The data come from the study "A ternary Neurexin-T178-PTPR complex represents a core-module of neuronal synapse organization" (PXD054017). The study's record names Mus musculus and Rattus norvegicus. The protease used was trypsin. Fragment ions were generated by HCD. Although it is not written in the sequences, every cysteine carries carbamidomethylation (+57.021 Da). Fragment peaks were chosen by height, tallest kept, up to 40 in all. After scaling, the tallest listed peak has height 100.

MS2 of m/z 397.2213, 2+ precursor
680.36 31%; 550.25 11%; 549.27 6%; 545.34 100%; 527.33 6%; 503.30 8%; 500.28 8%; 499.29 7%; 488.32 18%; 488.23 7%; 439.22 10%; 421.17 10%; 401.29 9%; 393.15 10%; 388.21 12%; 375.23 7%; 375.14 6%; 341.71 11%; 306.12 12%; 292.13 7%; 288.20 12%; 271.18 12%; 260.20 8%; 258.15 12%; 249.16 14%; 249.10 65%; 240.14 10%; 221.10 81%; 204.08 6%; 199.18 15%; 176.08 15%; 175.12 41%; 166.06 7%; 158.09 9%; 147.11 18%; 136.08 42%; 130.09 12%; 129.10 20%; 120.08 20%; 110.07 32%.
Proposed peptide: (-17.03)-QHGSILR
Reliability: confident
Mass error: +4.8 ppm
Matched intensity: 62%
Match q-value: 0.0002
Protein: Calsyntenin-1 (Clstn1, Q6Q0N0)
Protein positions: 168-174
Protein's organism: Rattus norvegicus
Measured neutral mass: 792.428 Da
Fragment ions:
680.36 31% unassigned; 550.25 11% unassigned; 549.27 6% unassigned; 545.34 100% y5; 527.33 6% y5-H2O; 503.30 8% unassigned; 500.28 8% unassigned; 499.29 7% unassigned; 488.32 18% y4; 488.23 7% b5-H2O; 439.22 10% unassigned; 421.17 10% unassigned; 401.29 9% y3; 393.15 10% b4; 388.21 12% parent-H2O^2; 375.23 7% unassigned; 375.14 6% b4-H2O; 341.71 11% y6^2; 306.12 12% b3; 292.13 7% unassigned; 288.20 12% y2; 271.18 12% y2-NH3; 260.20 8% unassigned; 258.15 12% GSI internal; 249.16 14% unassigned; 249.10 65% b2; 240.14 10% GSI-H2O internal; 221.10 81% a2; 204.08 6% unassigned; 199.18 15% unassigned; 176.08 15% unassigned; 175.12 41% y1; 166.06 7% unassigned; 158.09 9% y1-NH3; 147.11 18% unassigned; 136.08 42% unassigned; 130.09 12% unassigned; 129.10 20% unassigned; 120.08 20% unassigned; 110.07 32% imm. H.